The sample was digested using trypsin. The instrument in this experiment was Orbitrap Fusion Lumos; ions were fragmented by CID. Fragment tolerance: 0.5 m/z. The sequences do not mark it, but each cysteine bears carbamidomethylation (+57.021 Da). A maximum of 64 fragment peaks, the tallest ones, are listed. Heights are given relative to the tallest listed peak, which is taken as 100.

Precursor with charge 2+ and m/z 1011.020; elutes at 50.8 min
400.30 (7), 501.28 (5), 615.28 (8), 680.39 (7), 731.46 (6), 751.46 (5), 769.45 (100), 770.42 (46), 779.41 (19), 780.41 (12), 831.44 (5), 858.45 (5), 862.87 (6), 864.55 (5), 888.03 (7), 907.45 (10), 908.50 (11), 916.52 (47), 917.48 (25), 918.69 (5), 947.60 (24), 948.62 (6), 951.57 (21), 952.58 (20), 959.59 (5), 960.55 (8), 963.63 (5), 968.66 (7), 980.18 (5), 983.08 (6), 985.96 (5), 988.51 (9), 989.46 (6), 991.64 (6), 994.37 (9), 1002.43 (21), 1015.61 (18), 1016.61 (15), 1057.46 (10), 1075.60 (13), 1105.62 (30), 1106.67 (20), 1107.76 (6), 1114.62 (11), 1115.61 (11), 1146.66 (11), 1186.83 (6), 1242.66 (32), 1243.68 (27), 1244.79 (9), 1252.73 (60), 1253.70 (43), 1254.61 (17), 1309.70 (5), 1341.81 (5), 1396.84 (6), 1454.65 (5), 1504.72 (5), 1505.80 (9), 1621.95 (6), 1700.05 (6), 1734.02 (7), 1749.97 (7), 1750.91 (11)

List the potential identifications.
VFQAAYVGAVVM(ox)PGGASQPR
Match probability: 0.99

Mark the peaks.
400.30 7 y3
501.28 5 n/a
615.28 8 y6
680.39 7 b6
731.46 6 n/a
751.46 5 n/a
769.45 100 y8
770.42 46 y8 M+1
779.41 19 b7
780.41 12 b7 M+1
831.44 5 n/a
858.45 5 n/a
862.87 6 n/a
864.55 5 n/a
888.03 7 y18++
907.45 10 b9
908.50 11 n/a
916.52 47 y9
917.48 25 y9 M+1
918.69 5 n/a
947.60 24 n/a
948.62 6 n/a
951.57 21 n/a
952.58 20 n/a
959.59 5 n/a
960.55 8 n/a
963.63 5 n/a
968.66 7 n/a
980.18 5 n/a
983.08 6 n/a
985.96 5 n/a
988.51 9 b10-H2O
989.46 6 n/a
991.64 6 n/a
994.37 9 n/a
1002.43 21 n/a
1015.61 18 y10
1016.61 15 n/a
1057.46 10 n/a
1075.60 13 n/a
1105.62 30 b11
1106.67 20 b11 M+1
1107.76 6 n/a
1114.62 11 y11
1115.61 11 n/a
1146.66 11 n/a
1186.83 6 n/a
1242.66 32 y13
1243.68 27 y13 M+1
1244.79 9 n/a
1252.73 60 b12
1253.70 43 b12 M+1
1254.61 17 n/a
1309.70 5 n/a
1341.81 5 y14
1396.84 6 n/a
1454.65 5 n/a
1504.72 5 y15
1505.80 9 n/a
1621.95 6 b17
1700.05 6 n/a
1734.02 7 n/a
1749.97 7 b18
1750.91 11 n/a

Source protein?
Aspartate--tRNA(Asp/Asn) ligase (aspS, U1FEL5), residues 308 to 327.

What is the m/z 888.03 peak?
Ion: y18++. m/z: 888.03. Corresponds to the last 18 residues (QAAYVGAVVMPGGASQPR), charge 2+.

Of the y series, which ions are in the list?
y3, y6, y8, y9, y10, y11, y13, y14, y15 and y18.

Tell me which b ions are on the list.
b6, b7, b9, b11, b12, b17 and b18.